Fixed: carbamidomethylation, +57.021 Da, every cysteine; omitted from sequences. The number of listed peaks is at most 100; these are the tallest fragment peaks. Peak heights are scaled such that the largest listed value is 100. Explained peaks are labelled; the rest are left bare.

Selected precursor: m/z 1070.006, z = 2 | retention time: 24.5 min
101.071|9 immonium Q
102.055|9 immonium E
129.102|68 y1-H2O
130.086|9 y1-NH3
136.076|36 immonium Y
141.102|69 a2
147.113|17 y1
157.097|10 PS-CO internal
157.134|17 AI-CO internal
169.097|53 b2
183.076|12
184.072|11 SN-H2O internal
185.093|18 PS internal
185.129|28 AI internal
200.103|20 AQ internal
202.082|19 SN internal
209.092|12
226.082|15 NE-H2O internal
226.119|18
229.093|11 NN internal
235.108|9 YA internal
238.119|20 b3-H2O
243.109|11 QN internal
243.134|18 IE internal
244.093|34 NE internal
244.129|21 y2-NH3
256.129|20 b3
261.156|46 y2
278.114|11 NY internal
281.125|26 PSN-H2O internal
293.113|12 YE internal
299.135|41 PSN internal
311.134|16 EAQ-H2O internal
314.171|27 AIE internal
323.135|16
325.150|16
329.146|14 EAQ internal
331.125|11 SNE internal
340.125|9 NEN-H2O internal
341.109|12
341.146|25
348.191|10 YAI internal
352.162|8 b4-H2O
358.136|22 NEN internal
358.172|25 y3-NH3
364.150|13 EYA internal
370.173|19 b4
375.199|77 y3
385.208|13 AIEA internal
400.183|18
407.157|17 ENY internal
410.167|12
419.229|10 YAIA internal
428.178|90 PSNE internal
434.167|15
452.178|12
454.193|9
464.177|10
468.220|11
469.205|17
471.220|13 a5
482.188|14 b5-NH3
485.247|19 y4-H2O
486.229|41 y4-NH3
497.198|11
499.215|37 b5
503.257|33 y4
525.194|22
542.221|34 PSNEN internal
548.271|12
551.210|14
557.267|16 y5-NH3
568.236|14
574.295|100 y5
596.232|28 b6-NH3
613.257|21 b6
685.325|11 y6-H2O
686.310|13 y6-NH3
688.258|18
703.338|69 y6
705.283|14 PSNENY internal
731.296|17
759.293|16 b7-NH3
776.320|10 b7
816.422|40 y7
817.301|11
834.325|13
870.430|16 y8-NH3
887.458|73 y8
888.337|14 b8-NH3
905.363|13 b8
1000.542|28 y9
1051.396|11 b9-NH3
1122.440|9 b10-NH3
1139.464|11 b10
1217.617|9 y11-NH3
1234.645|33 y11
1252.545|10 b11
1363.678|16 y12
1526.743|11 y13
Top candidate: APSNENYEYAIAIEAQNNK
Certainty: 99%
PTMs: none; Formula: C92H139N25O34; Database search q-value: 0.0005; Precursor neutral mass: 2137.997 Da; Stretches of unproven order: A1-P2, Y9-A10

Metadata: Protease: trypsin. The mass spectrometer used for acquisition was Q Exactive.